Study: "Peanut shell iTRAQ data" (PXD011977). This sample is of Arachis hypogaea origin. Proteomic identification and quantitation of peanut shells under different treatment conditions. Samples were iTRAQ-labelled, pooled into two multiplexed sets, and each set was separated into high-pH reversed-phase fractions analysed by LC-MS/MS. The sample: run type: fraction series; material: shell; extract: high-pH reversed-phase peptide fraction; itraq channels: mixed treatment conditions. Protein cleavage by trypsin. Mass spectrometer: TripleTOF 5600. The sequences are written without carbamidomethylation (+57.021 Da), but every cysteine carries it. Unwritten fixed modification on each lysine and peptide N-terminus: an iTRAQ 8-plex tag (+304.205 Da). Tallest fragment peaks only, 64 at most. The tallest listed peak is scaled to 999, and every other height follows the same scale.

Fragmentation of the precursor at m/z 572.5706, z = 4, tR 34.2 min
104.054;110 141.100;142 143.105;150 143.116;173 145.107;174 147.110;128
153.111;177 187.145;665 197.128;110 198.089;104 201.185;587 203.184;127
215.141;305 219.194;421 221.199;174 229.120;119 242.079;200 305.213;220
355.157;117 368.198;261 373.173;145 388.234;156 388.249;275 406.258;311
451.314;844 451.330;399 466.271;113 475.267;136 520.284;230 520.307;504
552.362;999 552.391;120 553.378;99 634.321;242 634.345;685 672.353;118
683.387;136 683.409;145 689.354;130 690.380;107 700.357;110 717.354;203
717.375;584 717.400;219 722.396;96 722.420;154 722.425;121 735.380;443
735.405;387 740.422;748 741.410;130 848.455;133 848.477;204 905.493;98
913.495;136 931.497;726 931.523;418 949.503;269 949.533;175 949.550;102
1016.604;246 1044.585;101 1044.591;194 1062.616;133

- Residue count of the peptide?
  It contains 16 residues.

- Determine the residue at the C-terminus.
  Lysine, i.e. K.

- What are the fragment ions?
  y1 +K (451.314), y2 +T (552.362), y3 +M (683.409), y4 +G (740.422), b1 +T (406.258), b2 +N (520.307), b3 +N (634.345), b4 +T (735.405), b5 +L (848.477), b6 +T (949.533), b7 +I (1062.616), y4-18 (722.420), b4-18 (717.375), b6-18 (931.523), b7-18 (1044.591), internal IDSG (373.173), immonium M (104.054), whole tag (305.213)

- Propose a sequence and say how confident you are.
    TNNTLTIIDSGIGMTK	very high

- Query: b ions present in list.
  b1, b2, b3, b4, b5, b6 and b7.

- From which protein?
  Histidine kinase/HSP90-like ATPase domain-containing protein (Ahy_A07g031110, A0A445C2X2), residues 72 to 87; the same sequence is also encoded elsewhere (other genes: 1).

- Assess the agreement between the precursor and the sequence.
  Computed m/z 572.5751, giving -7.9 ppm error.